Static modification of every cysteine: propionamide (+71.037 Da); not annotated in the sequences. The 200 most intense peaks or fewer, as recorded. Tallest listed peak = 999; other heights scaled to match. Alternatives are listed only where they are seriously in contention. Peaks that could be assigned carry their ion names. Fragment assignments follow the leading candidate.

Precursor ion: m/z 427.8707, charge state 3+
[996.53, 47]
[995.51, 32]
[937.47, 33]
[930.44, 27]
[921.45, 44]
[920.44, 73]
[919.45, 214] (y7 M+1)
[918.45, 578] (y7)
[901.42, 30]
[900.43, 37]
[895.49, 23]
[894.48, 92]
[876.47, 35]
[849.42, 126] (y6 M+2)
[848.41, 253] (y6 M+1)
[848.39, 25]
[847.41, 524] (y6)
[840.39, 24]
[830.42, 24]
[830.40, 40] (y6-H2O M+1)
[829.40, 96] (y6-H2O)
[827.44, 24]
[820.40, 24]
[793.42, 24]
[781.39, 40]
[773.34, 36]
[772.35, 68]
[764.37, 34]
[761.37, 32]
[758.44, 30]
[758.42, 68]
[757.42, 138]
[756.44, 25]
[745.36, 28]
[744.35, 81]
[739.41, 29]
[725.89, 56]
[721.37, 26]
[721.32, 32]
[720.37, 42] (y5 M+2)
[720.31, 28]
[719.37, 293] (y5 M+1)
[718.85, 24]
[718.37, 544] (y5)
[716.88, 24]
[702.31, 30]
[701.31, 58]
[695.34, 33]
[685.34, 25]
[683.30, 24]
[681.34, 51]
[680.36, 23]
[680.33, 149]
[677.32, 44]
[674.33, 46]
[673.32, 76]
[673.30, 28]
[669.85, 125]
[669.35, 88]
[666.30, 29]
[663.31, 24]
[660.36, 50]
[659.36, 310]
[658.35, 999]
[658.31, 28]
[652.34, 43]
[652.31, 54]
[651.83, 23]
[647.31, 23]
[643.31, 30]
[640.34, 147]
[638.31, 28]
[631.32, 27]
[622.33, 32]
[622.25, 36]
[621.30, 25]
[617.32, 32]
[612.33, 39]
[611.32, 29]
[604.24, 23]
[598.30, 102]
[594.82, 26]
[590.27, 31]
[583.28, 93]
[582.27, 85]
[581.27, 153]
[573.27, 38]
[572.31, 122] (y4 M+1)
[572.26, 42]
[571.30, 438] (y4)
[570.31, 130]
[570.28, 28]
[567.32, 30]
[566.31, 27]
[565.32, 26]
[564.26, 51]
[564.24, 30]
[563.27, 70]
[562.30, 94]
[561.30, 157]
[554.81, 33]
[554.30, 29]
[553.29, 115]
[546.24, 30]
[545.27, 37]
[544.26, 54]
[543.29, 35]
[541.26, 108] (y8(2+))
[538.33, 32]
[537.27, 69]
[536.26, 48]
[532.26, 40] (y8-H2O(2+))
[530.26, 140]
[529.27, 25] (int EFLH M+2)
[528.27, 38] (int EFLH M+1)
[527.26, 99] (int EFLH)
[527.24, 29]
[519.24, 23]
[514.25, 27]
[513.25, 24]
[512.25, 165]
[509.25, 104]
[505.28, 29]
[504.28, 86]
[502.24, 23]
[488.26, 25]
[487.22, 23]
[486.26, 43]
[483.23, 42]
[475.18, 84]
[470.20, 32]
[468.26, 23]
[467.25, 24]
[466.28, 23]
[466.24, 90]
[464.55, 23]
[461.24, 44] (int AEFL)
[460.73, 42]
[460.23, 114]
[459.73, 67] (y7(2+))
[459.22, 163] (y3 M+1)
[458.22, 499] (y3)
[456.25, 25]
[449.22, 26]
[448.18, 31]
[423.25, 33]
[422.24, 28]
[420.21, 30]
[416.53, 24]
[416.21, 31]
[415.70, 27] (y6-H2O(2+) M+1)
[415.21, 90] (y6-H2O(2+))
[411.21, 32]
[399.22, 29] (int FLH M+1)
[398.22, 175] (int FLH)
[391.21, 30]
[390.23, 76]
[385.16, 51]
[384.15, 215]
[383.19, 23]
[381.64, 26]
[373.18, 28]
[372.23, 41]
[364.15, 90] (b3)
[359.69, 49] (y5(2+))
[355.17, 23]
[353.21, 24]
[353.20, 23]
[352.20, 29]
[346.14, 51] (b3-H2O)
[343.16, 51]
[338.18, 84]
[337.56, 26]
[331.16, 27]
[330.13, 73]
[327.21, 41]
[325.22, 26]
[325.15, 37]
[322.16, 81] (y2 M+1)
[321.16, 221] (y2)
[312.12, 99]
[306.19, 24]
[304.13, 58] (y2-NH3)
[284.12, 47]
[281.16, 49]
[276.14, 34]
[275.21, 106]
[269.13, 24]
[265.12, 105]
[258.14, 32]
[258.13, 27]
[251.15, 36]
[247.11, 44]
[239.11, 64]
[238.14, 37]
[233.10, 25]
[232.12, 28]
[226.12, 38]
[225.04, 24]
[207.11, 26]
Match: AEYAEFLHCK [99%]
PTMs: only the fixed ones; Chemical formula: C58H84N14O17S; Mass error: +3.4 ppm; Intensity explained: 36%; Protein match: Dynamin-3 (DNM3, Q9UQ16); Order not shown by the fragments: A1-E2, C9-K10

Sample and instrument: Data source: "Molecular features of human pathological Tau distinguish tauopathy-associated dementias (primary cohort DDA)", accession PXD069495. Sample source (organism): Homo sapiens. The sample: material: cerebral cortex; clinical group: chronic traumatic encephalopathy; extract: sarkosyl-insoluble fraction. Proteins were digested with trypsin. The measurements were made on timsTOF Pro.